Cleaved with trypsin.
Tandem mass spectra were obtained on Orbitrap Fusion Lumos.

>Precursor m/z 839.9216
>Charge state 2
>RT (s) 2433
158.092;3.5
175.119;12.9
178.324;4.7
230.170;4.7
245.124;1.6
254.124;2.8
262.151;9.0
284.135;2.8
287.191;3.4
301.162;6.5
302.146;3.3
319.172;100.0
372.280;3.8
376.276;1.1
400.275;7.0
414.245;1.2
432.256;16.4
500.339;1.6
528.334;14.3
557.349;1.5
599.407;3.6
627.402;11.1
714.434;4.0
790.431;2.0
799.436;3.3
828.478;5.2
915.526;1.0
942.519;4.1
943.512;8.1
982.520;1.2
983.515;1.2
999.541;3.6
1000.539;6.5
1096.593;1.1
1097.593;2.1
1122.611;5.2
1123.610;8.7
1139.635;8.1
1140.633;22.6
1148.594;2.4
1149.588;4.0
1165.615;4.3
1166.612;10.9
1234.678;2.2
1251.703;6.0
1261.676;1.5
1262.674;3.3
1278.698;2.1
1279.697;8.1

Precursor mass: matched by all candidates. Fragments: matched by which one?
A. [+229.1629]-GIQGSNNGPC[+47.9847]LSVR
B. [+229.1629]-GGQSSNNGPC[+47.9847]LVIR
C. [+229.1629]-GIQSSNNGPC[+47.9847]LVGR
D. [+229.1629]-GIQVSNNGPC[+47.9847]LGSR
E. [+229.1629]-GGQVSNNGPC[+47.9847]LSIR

D
Matched b and y ions per candidate: 4 for A, 2 for B, 4 for C, 13 for D and 2 for E.

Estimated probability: 90%
Interpreted peaks: 319.172: y3, 432.256: y4, 528.334: b3, 175.119: y1, 627.402: b4, 262.151: y2, 400.275: b2, 301.162: y3-18, 828.478: b6, 230.170: tag ion, 942.519: b7, 714.434: b5, 372.280: a2, 999.541: b8, 599.407: a4, 158.092: y1-17, 287.191: b1, 302.146: y3-17, 500.339: a3, 245.124: y2-17, 414.245: y4-18, 983.515: b8-17 isotope, 982.520: b8-17, 1096.593: b9